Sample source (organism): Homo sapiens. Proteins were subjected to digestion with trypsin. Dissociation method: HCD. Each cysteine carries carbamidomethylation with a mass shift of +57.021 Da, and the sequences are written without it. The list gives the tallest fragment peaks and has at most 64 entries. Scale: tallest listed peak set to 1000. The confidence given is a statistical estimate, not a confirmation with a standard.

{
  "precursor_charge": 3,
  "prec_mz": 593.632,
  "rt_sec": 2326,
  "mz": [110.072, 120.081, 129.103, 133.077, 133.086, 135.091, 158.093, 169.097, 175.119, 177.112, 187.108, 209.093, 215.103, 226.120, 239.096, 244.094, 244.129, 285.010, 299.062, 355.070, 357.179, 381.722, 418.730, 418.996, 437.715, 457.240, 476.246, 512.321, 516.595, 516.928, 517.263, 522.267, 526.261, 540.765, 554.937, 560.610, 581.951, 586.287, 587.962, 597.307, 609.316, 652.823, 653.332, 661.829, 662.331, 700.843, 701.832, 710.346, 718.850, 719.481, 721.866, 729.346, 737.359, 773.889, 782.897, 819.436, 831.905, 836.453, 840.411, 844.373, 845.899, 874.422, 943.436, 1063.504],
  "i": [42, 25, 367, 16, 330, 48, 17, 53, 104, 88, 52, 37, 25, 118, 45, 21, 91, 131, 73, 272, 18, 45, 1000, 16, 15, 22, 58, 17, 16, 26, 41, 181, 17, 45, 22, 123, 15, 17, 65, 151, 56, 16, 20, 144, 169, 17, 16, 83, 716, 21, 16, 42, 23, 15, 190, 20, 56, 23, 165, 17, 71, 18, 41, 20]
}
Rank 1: VDKNEIEDARWFTR, probability 99%
Modifications: none | Elemental formula: C78H119N23O25 | Explained intensity: 62% | Backbone bonds with an ion: 10 of 13 | Observed mass: 1777.874 Da
Ions assigned:
120.081,imm F
158.093,y1-NH3
175.119,y1
187.108,a2
215.103,b2
244.094,int. NE
244.129,int. DK
357.179,int. NEI
418.730,y6++
457.240,b4
476.246,y7++
522.267,y12+++
540.765,y8++
560.610,y13+++
586.287,b5
587.962,precursor-NH3+++
597.307,y9++
609.316,y4
652.823,y10-H2O++
661.829,y10++
662.331,y10++ isotope
718.850,y11++
773.889,y12-H2O++
782.897,y12++
831.905,y13-NH3++
836.453,y6
840.411,y13++
943.436,b8
1063.504,y8-NH3